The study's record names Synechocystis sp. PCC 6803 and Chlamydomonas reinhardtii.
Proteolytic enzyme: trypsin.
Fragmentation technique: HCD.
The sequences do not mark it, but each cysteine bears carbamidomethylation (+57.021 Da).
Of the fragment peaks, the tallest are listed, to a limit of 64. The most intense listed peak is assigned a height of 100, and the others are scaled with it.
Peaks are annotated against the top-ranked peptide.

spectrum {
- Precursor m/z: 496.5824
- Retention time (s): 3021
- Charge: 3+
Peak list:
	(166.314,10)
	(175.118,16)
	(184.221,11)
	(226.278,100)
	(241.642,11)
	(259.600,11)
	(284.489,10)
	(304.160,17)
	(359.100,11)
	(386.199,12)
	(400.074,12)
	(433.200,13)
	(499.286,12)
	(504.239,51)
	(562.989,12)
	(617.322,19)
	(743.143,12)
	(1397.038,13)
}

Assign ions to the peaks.
y1+ (175.118), y2+ (304.160), y3+ (433.200), y4+ (504.239), y5+ (617.322), b4+ (386.199), b5+ (499.286)

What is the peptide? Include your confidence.
1. DKAALEDQLAEER [firm]

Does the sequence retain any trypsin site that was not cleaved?
1 missed: after K2.

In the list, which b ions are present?
b4 and b5.